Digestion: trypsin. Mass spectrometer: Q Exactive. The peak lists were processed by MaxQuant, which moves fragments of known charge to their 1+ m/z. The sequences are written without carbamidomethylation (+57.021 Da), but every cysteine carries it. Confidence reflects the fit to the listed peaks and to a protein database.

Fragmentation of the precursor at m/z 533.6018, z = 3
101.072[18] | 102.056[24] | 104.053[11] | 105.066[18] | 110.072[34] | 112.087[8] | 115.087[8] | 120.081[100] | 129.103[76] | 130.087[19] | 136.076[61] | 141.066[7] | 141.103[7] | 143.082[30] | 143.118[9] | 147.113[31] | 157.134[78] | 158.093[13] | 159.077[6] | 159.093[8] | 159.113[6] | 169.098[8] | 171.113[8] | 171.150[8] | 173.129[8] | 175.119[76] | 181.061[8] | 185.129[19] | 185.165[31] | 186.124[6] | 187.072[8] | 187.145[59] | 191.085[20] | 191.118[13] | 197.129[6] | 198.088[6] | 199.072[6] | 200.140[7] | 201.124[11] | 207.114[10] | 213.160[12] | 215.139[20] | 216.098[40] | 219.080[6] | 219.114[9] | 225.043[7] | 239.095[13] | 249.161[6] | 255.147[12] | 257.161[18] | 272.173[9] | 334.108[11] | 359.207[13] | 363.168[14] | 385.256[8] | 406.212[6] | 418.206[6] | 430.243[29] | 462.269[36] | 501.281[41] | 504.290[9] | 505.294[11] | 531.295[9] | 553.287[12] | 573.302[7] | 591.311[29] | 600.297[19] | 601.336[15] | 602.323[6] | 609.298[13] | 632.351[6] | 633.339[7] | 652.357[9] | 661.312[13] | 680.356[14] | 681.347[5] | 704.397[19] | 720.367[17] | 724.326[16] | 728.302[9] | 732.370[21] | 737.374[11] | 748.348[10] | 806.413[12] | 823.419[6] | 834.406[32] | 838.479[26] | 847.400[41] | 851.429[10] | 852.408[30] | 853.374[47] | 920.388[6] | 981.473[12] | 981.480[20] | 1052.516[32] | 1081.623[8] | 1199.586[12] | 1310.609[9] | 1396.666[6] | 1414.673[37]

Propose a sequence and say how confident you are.
AISQFAFNSESNRK [0.99]

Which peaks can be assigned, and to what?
{"Imm-Q": 101.07, "Imm-E": 102.06, "Imm-R-NH3": 112.09, "Imm-F": 120.08, "y1-H2O+": 129.10, "y1-NH3+": 130.09, "y1+": 147.11, "a2+": 157.13, "b2+": 185.13, "int SQF": 363.17, "y4+": 504.29, "y10++": 600.30, "y5+": 633.34, "y6+": 720.37, "y7+": 834.41, "y8+": 981.47, "y9+": 1052.52, "y10+": 1199.59, "y11-NH3+": 1310.61, "y12-H2O+": 1396.67, "y12+": 1414.67}

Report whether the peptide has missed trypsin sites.
1 (after R13).

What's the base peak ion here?
That peak, m/z 120.081, is Imm-F: the immonium ion of phenylalanine.

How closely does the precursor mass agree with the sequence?
The error is -0.8 ppm, given a calculated m/z of 533.6022.

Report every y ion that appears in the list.
y1, y4, y5, y6, y7, y8, y9, y10 and y12.